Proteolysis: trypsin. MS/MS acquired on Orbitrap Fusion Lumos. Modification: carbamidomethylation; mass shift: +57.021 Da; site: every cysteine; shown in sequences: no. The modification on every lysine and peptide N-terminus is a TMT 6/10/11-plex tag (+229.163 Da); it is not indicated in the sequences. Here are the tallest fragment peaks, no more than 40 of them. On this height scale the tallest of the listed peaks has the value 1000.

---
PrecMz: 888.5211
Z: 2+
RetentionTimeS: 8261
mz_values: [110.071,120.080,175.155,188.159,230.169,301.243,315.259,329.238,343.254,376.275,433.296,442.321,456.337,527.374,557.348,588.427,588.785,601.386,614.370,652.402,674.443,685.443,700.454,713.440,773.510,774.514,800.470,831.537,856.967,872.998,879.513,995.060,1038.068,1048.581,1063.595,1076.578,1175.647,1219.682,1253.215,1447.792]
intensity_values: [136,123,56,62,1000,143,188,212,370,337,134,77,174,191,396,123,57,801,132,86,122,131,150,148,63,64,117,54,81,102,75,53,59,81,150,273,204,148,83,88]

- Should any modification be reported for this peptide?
  No reportable modification.

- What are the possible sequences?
    VLDGVSFEVPAGK (confidence 99%)

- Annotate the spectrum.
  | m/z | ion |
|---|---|
| 376.275 | y1 |
| 433.296 | y2 |
| 601.386 | y4 |
| 700.454 | y5 |
| 1063.595 | y8 |
| 1219.682 | y10 |
| 1447.792 | y12 |
| 329.238 | b1 |
| 442.321 | b2 |
| 557.348 | b3 |
| 614.370 | b4 |
| 713.440 | b5 |
| 800.470 | b6 |
| 1076.578 | b8 |
| 1175.647 | b9 |
| 301.243 | a1 |
| 685.443 | a5 |
| 1048.581 | a8 |
| 879.513 | precursor-H2O++ |
| 120.080 | immonium F |
| 230.169 | whole tag |

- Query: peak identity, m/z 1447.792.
  Identity of m/z 1447.792: y12 - the last 12 residues (LDGVSFEVPAGK), charge 1+.

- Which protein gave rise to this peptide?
  Iron-sulfur clusters transporter ABCB7, mitochondrial (ABCB7, A0ABI7VSJ8), residues 461 to 473.